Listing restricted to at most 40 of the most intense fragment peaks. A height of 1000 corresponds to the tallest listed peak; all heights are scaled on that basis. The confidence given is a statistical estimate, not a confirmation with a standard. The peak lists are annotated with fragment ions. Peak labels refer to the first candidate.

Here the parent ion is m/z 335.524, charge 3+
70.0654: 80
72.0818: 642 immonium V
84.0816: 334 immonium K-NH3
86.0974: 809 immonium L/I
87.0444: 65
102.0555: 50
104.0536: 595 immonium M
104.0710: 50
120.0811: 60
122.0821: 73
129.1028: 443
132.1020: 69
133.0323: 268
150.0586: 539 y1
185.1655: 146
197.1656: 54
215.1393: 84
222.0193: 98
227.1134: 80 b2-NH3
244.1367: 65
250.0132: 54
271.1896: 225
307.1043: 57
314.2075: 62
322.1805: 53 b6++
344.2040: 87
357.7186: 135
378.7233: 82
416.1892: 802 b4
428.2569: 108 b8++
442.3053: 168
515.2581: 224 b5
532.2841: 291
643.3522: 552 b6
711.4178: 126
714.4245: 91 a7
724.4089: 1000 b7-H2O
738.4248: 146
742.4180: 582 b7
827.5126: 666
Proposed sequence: SRGDVKVIM
Match confidence: confident, 99%
Modifications: none | Theoretical neutral mass: 1003.5485 Da | Share of listed intensity explained: 63% | Bond coverage: 5 of 8 | Measured neutral mass: 1003.550 Da | Order taken from the database: S1-D4

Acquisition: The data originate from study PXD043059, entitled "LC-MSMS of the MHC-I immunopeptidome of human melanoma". Species: Homo sapiens. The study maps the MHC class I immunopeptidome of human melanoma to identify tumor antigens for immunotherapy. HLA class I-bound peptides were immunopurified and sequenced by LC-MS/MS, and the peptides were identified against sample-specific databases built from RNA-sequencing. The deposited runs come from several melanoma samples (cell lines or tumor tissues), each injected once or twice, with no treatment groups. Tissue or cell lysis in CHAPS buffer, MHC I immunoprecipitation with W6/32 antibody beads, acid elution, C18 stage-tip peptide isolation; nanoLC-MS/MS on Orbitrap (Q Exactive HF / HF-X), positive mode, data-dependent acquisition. Experimental condition: extract: MHC class I immunoprecipitated peptides. Measurement was carried out with no protease digestion.